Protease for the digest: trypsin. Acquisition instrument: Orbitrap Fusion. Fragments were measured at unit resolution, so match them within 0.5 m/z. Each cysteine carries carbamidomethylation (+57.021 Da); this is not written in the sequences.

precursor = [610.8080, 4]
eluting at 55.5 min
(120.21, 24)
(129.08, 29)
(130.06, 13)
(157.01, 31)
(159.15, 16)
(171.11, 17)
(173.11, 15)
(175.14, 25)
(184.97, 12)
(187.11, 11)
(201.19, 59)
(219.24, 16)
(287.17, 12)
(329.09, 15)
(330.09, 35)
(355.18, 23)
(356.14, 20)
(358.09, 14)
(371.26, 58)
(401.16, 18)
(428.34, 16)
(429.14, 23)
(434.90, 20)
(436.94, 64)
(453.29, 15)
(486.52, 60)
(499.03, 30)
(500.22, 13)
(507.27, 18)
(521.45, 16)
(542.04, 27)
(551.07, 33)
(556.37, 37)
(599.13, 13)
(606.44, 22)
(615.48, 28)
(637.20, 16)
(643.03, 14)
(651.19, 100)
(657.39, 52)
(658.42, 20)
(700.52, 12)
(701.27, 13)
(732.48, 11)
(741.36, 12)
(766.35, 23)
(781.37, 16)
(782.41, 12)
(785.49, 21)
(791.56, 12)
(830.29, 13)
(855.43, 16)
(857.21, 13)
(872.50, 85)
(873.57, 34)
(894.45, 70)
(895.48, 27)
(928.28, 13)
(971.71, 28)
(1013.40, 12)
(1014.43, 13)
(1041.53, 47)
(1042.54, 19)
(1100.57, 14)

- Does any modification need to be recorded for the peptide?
  No.

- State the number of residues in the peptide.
  It has 22 residues.

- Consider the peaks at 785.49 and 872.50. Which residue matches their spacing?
  The separation is 87.01, consistent with serine (S) at residue mass 87.03.

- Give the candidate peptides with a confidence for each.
  LADEHAEQFVAEEVSQTGKPVR, 0.99

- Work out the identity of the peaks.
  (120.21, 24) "imm. F"
(129.08, 29) "unknown"
(130.06, 13) "unknown"
(157.01, 31) "a2 or y1-H2O"
(159.15, 16) "unknown"
(171.11, 17) "unknown"
(173.11, 15) "unknown"
(175.14, 25) "y1"
(184.97, 12) "unknown"
(187.11, 11) "unknown"
(201.19, 59) "unknown"
(219.24, 16) "unknown"
(287.17, 12) "unknown"
(329.09, 15) "unknown"
(330.09, 35) "unknown"
(355.18, 23) "unknown"
(356.14, 20) "unknown"
(358.09, 14) "unknown"
(371.26, 58) "y3"
(401.16, 18) "unknown"
(428.34, 16) "unknown"
(429.14, 23) "b4"
(434.90, 20) "unknown"
(436.94, 64) "y8++"
(453.29, 15) "unknown"
(486.52, 60) "y9++"
(499.03, 30) "unknown"
(500.22, 13) "unknown"
(507.27, 18) "unknown"
(521.45, 16) "b9++"
(542.04, 27) "unknown"
(551.07, 33) "y10++"
(556.37, 37) "y5"
(599.13, 13) "unknown"
(606.44, 22) "unknown"
(615.48, 28) "y11++"
(637.20, 16) "b6"
(643.03, 14) "unknown"
(651.19, 100) "y12++"
(657.39, 52) "y6"
(658.42, 20) "y6 isotope"
(700.52, 12) "y13++"
(701.27, 13) "unknown"
(732.48, 11) "unknown"
(741.36, 12) "unknown"
(766.35, 23) "b7"
(781.37, 16) "unknown"
(782.41, 12) "unknown"
(785.49, 21) "y7"
(791.56, 12) "unknown"
(830.29, 13) "unknown"
(855.43, 16) "unknown"
(857.21, 13) "unknown"
(872.50, 85) "y8"
(873.57, 34) "y8 isotope"
(894.45, 70) "b8"
(895.48, 27) "b8 isotope"
(928.28, 13) "unknown"
(971.71, 28) "b18++ or y9"
(1013.40, 12) "unknown"
(1014.43, 13) "unknown"
(1041.53, 47) "b9"
(1042.54, 19) "b9 isotope"
(1100.57, 14) "y10"

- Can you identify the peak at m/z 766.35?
  The peak at m/z 766.35 belongs to b7, i.e. the first 7 residues (LADEHAE), charge 1+.

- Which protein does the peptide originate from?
  Betaine-aldehyde dehydrogenase (MSMEI_1625, I7FYK1), residues 78 to 99; number of other genes with the same peptide: 1.

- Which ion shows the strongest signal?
  The peak at m/z 651.19 belongs to y12++, i.e. the last 12 residues (AEEVSQTGKPVR), charge 2+.

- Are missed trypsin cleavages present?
  There are none.